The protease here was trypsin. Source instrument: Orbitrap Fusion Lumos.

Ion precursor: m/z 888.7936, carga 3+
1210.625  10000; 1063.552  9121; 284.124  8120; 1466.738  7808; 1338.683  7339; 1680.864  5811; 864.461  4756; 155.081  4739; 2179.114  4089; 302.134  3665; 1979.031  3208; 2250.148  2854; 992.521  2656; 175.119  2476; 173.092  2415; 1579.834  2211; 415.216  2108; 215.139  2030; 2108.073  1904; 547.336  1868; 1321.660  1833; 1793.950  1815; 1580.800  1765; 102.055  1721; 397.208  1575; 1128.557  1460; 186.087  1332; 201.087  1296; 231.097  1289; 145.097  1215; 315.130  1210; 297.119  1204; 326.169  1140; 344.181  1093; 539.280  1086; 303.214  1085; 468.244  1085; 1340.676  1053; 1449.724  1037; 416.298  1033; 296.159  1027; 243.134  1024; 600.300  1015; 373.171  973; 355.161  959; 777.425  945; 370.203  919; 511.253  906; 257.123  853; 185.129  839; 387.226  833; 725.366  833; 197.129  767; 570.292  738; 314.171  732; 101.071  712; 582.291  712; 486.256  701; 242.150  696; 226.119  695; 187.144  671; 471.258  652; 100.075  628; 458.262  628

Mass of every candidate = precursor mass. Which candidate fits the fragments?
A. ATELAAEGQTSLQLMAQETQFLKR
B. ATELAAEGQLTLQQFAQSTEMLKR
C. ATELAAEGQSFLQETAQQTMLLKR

Choice B (ATELAAEGQLTLQQFAQSTEMLKR). Tally of matched b and y ions: 12 for A, 22 for B and 12 for C.

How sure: 0.99
Ions assigned: y10 at 1210.625 | y9 at 1063.552 | b3-18 at 284.124 | y12 at 1466.738 | y11 at 1338.683 | y14 at 1680.864 | y7 at 864.461 | b2-18 at 155.081 | y19 at 2179.114 | b3 at 302.134 | y17 at 1979.031 | y20 at 2250.148 | y8 at 992.521 | y1 at 175.119 | b2 at 173.092 | y13 at 1579.834 | b4 at 415.216 | int(LT) at 215.139 | y18 at 2108.073 | y4 at 547.336 | y11-17 at 1321.660 | y15 at 1793.950 | imm. E at 102.055 | b4-18 at 397.208 | int(GQ) at 186.087 | int(AE) at 201.087 | int(TE) at 231.097 | a2 at 145.097 | int(EGQ) at 315.130 | int(EGQ-18) at 297.119 | int(TEL-18) at 326.169 | int(TEL) at 344.181 | b6-18 at 539.280 | y2 at 303.214 | b5-18 at 468.244 | y12-17 at 1449.724 | y3 at 416.298 | int(ELA-18) at 296.159 | int(EL) at 243.134 | y6 at 777.425 | int(QQ) at 257.123 | int(LA) at 185.129 | a4 at 387.226 | y12-17^2 at 725.366 | int(LT-18) at 197.129 | int(ELA) at 314.171 | imm. Q at 101.071 | b5 at 486.256 | int(QL) at 242.150 | int(LT-28) at 187.144 | int(TLQQ) at 471.258 | a5 at 458.262